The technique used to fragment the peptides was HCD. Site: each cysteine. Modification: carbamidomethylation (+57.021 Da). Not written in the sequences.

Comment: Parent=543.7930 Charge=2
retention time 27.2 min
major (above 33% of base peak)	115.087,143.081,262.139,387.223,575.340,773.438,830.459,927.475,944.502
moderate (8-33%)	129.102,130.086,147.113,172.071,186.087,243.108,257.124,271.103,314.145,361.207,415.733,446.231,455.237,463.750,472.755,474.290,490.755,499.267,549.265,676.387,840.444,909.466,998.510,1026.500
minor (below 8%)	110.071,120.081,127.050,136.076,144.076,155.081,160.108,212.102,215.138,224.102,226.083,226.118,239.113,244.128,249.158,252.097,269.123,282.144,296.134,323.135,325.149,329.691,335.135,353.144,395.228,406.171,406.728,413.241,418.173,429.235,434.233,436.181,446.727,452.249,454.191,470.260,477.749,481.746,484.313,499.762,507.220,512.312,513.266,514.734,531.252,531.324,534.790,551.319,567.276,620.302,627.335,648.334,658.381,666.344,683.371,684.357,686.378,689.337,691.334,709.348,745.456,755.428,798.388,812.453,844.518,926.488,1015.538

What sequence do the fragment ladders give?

Precursor: m/z 543.7930; charge: 2+; neutral mass: 1085.571 Da.

y ions, from the C-terminus, starting at water plus a proton (19.018):
y1 147.113: +128.095 = K
y2 262.139: +115.026 = D
y3 361.207: +99.068 = V
y4 474.290: +113.083 = L/I
y5 575.340: +101.050 = T
y6 676.387: +101.047 = T
y7 773.438: +97.051 = P
y8 830.459: +57.021 = G
y9 944.502: +114.043 = N
y10 1015.538: +71.036 = A
How far from the last y ion to MH+? 71.04 = A

b series, N-terminal end first, starting from the mass of a proton (1.007):
b2 143.081: +142.074 = a gap consistent with A + A
b3 257.124: +114.043 = N
b4 314.145: +57.021 = G

The assignment is AANGPTTLVDK, and calculation gives its mass as 1085.572 Da. These steps cannot tell L from I.

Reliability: near certain
Fragment ions:
m/z 830.459: y8+
m/z 773.438: y7+
m/z 944.502: y9+
m/z 143.081: b2+
m/z 115.087: a2+
m/z 387.223: y7++
m/z 262.139: y2+
m/z 927.475: y9-NH3+
m/z 575.340: y5+
m/z 361.207: y3+
m/z 474.290: y4+
m/z 676.387: y6+
m/z 463.750: y9-H2O++
m/z 147.113: y1+
m/z 998.510: y10-NH3+
m/z 314.145: b4+
m/z 129.102: y1-H2O+
m/z 172.071: int. NG
m/z 257.124: b3+
m/z 186.087: int. AN
m/z 472.755: y9++
m/z 415.733: y8++
m/z 243.108: int. ANG
m/z 499.267: y10-H2O++
m/z 130.086: y1-NH3+
m/z 627.335: int. PTTLVD
m/z 534.790: precursor-H2O++
m/z 269.123: int. NGP
m/z 413.241: int. PTTL
m/z 499.762: y10-NH3++
m/z 144.076: int. NG-CO
m/z 406.728: y8-H2O++
m/z 244.128: y2-H2O+
m/z 755.428: y7-H2O+
m/z 329.691: y6-H2O++
m/z 239.113: b3-H2O+
m/z 296.134: b4-H2O+
m/z 1015.538: y10+
m/z 215.138: int. TL
m/z 926.488: y9-H2O+
m/z 155.081: int. GP
m/z 658.381: y6-H2O+
m/z 812.453: y8-H2O+
m/z 709.348: b8-NH3+
m/z 429.235: int. TLVD